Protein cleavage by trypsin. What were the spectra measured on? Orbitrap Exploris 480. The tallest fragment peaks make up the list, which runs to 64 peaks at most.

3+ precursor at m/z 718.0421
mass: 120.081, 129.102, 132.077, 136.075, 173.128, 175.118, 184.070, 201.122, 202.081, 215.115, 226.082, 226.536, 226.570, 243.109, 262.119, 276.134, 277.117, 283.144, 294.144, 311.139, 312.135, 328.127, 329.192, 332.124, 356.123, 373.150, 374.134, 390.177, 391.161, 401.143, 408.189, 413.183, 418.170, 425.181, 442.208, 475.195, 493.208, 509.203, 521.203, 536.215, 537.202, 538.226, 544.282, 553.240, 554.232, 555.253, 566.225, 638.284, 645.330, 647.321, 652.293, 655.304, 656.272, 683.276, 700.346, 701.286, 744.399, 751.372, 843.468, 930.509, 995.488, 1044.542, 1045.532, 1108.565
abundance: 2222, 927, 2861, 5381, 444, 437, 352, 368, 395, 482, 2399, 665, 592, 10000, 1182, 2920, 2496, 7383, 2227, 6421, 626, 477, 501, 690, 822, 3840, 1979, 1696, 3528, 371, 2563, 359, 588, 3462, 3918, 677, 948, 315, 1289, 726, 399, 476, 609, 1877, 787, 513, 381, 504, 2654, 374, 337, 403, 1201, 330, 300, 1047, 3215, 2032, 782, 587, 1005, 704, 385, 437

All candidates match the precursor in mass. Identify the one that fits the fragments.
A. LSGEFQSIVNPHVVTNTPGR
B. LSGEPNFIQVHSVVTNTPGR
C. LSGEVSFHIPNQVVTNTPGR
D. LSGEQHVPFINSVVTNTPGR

(D)

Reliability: 99%
Annotated peaks:
ion	m/z
y1	175.118
y3	329.192
y5	544.282
y6	645.330
y7	744.399
y8	843.468
y9	930.509
y10	1044.542
b2	201.122
b6	652.293
b7	751.372
b9	995.488
b10	1108.565
y2-NH3	215.115
a2	173.128
imm(F)	120.081